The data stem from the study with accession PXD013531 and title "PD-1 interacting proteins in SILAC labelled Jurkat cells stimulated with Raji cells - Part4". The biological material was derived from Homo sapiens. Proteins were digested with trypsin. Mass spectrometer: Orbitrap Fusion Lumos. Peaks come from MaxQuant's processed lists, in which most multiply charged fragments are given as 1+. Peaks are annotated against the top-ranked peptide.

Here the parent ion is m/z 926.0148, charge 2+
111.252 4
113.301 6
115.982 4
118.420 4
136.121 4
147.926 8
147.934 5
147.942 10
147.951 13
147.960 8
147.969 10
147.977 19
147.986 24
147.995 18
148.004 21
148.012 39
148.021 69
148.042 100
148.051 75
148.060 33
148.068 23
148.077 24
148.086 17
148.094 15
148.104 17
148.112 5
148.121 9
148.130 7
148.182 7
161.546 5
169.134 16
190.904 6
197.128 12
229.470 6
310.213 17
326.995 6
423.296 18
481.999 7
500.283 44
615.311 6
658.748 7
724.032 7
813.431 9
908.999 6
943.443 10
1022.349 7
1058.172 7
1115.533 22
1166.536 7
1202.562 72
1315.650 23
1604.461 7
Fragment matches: 1202.562 = y11, 500.283 = y4, 1315.650 = y12, 1115.533 = y10, 423.296 = b4, 310.213 = internal LPV, 943.443 = y8, 615.311 = y5
Proposed sequence: LLPVLLSTAQEADPEVR
Certainty: 90%
Next best: -
Molecular formula: C82H139N21O27 | Theoretical neutral mass: 1850.0149 Da | Bond coverage: 7 of 16 | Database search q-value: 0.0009 | Taxon: Homo sapiens | Observed mass: 1850.015 Da